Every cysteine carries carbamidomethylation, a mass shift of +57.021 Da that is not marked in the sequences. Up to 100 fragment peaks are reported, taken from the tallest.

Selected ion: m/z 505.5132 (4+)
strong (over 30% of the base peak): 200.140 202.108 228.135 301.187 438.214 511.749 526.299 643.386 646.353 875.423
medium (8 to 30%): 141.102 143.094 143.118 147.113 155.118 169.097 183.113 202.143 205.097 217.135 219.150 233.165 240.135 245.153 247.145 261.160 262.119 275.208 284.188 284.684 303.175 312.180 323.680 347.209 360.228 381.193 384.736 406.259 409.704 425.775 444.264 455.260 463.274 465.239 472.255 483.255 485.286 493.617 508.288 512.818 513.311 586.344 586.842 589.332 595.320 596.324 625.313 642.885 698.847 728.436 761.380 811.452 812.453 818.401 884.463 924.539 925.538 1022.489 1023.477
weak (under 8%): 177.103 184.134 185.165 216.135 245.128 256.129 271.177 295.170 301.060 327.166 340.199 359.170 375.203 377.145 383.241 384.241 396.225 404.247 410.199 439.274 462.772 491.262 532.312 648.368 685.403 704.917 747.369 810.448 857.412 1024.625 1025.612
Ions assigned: 147.113: y1+ +K; 275.208: y2+ +K; 404.247: y3+ +E; 532.312: y5+ +GA; 589.332: y6+ +G; 295.170: y6++; 646.353: y7+ +G; 323.680: y7++; 761.380: y8+ +N[Deamidated]; 381.193: y8++; 818.401: y9+ +G; 409.704: y9++; 875.423: y10+ +G; 438.214: y10++; 1022.489: y11+ +F; 511.749: y11++; 625.313: y14++ +GGL; 698.847: y15++ +F; 747.369: y16++ +P; 200.140: b2+ +AK; 271.177: b3+ +A; 526.299: b6+ +PAS; 312.180: b7++ +P; 884.463: b10+ +FGG; 857.412: y10-H2O+; 183.113: b2-NH3+; 508.288: b6-H2O+; 303.175: b7-H2O++; 141.102: internal AP-CO; 169.097: internal AP; 177.103: internal FG-CO; 205.097: internal FG; 217.135: internal PF-CO; 228.135: internal GGL; 233.165: internal LF-CO; 240.135: internal APA; 245.128: internal PF; 256.129: internal PAS; 261.160: internal LF; 262.119: internal FGG; 327.166: internal APAS; 359.170: internal PFGG; 375.203: internal FGGL; 377.145: internal FGGN[Deamidated]; 472.255: internal PFGGL
Peptide call: AKAPASPFGGLFGGN[Deamidated]GGGAEKK, probability 99%
Monoisotopic mass: 2018.0221 Da | Precursor error: +0.8 ppm | Explained intensity: 56% | Bond coverage: 16 of 21 | Protein match: Uncharacterized protein (Esi_0283_0013, D8LK88) | Observed mass: 2018.024 Da | Order not shown by the fragments: A1-K2, P4-S6, G18-A19

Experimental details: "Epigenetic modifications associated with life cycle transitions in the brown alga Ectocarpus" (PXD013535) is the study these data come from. Sample organism: Ectocarpus siliculosus. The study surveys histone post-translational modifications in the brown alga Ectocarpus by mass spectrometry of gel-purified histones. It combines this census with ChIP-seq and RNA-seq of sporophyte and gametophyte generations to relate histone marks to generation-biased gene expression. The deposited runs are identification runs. Experimental condition: strain: Ec32; material: histones from isolated nuclei; extract: acid-extracted histones, SDS-PAGE gel band, protease digest. Cleaved with trypsin. Peptides were fragmented with HCD and the spectra were recorded on Q Exactive HF-X.